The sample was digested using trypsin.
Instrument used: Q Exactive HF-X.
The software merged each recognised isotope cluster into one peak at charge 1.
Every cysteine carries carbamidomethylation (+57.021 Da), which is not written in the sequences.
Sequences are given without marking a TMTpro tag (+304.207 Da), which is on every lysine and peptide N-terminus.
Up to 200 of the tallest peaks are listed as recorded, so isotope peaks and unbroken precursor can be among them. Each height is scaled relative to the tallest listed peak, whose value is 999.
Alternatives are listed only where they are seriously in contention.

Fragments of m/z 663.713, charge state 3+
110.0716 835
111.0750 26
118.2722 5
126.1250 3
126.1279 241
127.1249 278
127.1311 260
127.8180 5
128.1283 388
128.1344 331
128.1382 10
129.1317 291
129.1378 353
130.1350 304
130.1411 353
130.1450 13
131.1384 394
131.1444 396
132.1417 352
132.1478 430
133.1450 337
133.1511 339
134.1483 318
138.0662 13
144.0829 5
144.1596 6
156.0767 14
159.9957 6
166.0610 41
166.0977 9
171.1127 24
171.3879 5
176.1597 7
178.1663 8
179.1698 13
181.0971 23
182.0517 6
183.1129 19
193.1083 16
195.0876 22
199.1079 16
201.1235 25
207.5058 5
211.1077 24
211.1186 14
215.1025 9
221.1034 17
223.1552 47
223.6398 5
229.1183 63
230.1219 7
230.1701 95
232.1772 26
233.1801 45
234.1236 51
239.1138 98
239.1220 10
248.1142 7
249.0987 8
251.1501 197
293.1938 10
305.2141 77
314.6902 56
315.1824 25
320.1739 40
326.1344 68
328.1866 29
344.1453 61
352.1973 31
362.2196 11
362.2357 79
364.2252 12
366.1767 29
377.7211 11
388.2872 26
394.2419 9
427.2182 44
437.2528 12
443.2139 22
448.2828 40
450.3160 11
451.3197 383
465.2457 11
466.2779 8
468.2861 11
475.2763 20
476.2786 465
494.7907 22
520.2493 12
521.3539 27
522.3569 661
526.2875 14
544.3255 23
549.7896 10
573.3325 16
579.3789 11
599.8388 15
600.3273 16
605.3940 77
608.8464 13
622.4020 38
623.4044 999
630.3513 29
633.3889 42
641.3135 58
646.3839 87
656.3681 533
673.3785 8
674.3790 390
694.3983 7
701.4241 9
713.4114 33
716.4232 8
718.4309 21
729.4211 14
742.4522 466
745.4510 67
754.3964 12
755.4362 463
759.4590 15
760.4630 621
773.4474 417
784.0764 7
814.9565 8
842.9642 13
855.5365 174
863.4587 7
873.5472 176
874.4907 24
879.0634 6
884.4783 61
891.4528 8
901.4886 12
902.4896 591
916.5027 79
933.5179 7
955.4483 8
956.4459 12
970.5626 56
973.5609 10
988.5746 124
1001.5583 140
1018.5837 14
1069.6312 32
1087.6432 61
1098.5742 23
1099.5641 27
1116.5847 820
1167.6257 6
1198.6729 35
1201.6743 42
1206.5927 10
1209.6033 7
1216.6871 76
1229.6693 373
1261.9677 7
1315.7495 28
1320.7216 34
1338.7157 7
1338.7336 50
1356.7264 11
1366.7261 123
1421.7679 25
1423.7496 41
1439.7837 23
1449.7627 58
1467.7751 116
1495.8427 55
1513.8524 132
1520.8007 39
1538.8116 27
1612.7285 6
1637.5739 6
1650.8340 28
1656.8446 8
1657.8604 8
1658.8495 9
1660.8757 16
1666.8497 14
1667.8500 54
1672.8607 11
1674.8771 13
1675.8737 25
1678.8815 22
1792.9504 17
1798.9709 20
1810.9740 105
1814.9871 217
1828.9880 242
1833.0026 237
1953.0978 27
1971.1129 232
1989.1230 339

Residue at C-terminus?
That is lysine (K).

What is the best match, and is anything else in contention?
GNPTVEVDLHTAK (99%)

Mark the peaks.
Imm-H (110.07) | Imm-H isotope (111.08) | reporter (126.13) | reporter (126.13) | reporter (127.12) | reporter (127.13) | reporter (128.13) | reporter (128.13) | reporter (128.14) | reporter (129.13) | reporter (129.14) | reporter (130.14) | reporter (130.14) | reporter (130.15) | reporter (131.14) | reporter (131.14) | reporter (132.14) | reporter (132.15) | reporter (133.15) | reporter (133.15) | reporter (134.15) | internal-PT-CO (171.11) | internal-PT-H2O (181.10) | internal-TV-H2O (183.11) | internal-PT (199.11) | internal-TV (201.12) | internal-VE-H2O (211.11) | internal-HT-CO (211.12) | internal-VD (215.10) | internal-HT-H2O (221.10) | internal-LH-CO (223.16) | internal-VE (229.12) | internal-VE isotope (230.12) | internal-HT (239.11) | internal-LH (251.15) | tag ion (305.21) | internal-EVD-H2O (326.13) | internal-VEV (328.19) | internal-EVD (344.15) | internal-LHT (352.20) | b1 (362.24) | internal-DLH (366.18) | internal-PTVE (427.22) | internal-VEVD (443.21) | a2 (448.28) | y1 (451.32) | internal-VDLH (465.25) | b2 (476.28) | y6 2+ (494.79) | y2 (522.36) | internal-PTVEV (526.29) | y7 2+ (544.33) | b3 (573.33) | y8-H2O 2+ (599.84) | y8-NH3 2+ (600.33) | y3-H2O (605.39) | y8 2+ (608.85) | y3 (623.40) | internal-PTVEVD (641.31) | a4 (646.38) | b4-H2O (656.37) | b4 (674.38) | y4-H2O (742.45) | a5 (745.45) | b5-H2O (755.44) | y4 (760.46) | b5 (773.45) | y5-H2O (855.54) | y5 (873.55) | a6 (874.49) | b6-H2O (884.48) | b6 (902.49) | y6-H2O (970.56) | a7 (973.56) | y6 (988.57) | b7 (1001.56) | y7-H2O (1069.63) | y7 (1087.64) | b8-H2O (1098.57) | b8-NH3 (1099.56) | b8 (1116.58) | y8-H2O (1198.67) | a9 (1201.67) | y8 (1216.69) | b9 (1229.67) | y9 (1315.75) | a10 (1338.73) | b10 (1366.73) | a11 (1439.78) | b11-H2O (1449.76) | b11 (1467.78) | y11-H2O (1495.84) | y11 (1513.85) | b12-H2O (1520.80) | b12 (1538.81) | precursor (1989.12)

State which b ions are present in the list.
b1, b2, b3, b4, b5, b6, b7, b8, b9, b10, b11 and b12.

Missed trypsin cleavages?
Zero missed sites.